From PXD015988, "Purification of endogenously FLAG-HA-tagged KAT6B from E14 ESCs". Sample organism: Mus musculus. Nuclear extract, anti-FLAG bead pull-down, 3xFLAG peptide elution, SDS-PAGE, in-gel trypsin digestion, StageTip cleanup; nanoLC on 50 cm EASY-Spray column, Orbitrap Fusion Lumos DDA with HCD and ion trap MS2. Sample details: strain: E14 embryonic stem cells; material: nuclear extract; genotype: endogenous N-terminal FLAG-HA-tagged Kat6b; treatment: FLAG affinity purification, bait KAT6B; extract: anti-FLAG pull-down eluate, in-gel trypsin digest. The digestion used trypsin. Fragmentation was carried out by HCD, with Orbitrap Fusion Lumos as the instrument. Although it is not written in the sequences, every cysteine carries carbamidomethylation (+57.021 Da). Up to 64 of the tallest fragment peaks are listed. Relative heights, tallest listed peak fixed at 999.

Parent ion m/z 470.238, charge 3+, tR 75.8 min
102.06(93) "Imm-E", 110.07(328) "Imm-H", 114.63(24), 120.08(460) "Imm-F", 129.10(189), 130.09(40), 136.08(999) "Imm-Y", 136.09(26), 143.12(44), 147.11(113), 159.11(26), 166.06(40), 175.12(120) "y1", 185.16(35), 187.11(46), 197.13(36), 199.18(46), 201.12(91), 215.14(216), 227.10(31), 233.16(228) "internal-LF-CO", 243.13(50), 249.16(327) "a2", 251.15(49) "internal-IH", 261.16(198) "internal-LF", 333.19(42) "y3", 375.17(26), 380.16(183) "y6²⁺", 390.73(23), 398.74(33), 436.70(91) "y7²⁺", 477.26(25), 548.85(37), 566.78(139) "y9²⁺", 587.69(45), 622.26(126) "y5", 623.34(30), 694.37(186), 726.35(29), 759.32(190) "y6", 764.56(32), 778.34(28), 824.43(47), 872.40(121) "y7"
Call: YLFLIHCEGTR, probability 0.99
Modifications: only the fixed ones; Elemental formula: C64H97N17O17S; Monoisotopic mass: 1407.6969 Da; Matched intensity: 70%; Bond coverage: 6 of 10; Species: Mus musculus; Neutral mass: 1407.692 Da